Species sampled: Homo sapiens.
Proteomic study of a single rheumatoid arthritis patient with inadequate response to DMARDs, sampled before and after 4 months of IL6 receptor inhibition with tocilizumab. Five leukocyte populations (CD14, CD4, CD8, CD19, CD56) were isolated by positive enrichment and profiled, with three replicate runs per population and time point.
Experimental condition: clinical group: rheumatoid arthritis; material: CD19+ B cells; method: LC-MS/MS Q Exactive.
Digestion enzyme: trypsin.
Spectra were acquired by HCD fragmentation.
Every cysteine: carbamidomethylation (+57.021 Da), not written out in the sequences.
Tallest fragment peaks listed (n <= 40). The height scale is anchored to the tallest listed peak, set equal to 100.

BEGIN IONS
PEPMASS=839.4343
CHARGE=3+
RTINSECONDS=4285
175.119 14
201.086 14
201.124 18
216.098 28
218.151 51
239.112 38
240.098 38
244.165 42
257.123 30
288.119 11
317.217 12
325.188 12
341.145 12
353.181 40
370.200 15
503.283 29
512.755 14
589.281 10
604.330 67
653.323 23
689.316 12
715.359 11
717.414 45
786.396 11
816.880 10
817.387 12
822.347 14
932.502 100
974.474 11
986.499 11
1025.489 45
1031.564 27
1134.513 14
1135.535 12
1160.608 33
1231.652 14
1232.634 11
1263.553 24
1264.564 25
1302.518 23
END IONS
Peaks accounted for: y2+ = 218.151, y3+ = 317.217, y5+ = 503.283, y6+ = 604.330, y7+ = 717.414, y9+ = 932.502, y10+ = 1031.564, y11+ = 1160.608, y12+ = 1231.652, b2+ = 257.123, y2-NH3+ = 201.124, y15-NH3++ = 786.396, b2-H2O+ = 239.112, b2-NH3+ = 240.098, b3-NH3+ = 353.181, b6-H2O+ = 653.323, b9-NH3+ = 1025.489, b9-H2O++ = 512.755, EA internal = 201.086, SQ internal = 216.098, TGE internal = 288.119
ID: QQIATEKQDLEAEVSQLTGEVAK as its M+1 isotope
P(correct): 90%
Modified residues: none
Chemical formula: C106H179N29O41
Share of listed intensity explained: 70%
Precursor neutral mass: 2515.281 Da (M+1 peak)
Residues whose order the peaks leave open: I3-E11, S15-Q16, G19-E20, A22-K23